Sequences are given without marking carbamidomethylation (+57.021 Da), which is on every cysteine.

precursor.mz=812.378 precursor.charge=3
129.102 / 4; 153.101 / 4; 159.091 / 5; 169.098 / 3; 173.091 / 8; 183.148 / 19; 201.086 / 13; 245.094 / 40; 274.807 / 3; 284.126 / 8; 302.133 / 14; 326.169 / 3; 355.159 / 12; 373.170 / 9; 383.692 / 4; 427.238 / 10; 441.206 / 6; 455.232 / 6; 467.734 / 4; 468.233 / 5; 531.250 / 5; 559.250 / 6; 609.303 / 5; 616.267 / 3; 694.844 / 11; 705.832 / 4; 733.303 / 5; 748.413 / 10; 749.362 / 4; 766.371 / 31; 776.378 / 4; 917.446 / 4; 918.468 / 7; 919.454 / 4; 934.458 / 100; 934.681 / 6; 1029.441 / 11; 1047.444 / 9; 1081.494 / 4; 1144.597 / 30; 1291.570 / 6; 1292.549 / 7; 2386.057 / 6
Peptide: AETAWGSGDATPM(+15.99)PLPAP(+15.99)TNQYK (0.25)
Measured neutral mass: 2434.112 Da
Peak identities: 934.46: y8, 245.09: internal PM(+15.99), 766.37: y6, 1144.60: y10, 302.13: b3, 201.09: b2, 355.16: b4-H2O, 694.84: y12^2+, 1047.44: b11, 373.17: b4, 173.09: a2, 284.13: b3-H2O, 455.23: internal PM(+15.99)PL, 559.25: b5, 159.09: imm. W, 129.10: y1-H2O, 383.69: y6^2+, 467.73: y8^2+, 616.27: b6, 169.10: internal PA

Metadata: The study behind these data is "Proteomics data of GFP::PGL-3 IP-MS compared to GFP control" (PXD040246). The sample was sourced from Caenorhabditis elegans. Sample conditions: material: embryos; treatment: heat stress (26 °C); extract: GFP-Trap immunoprecipitation. Proteolysis: trypsin. Recorded with HCD fragmentation (instrument: Orbitrap Exploris 480).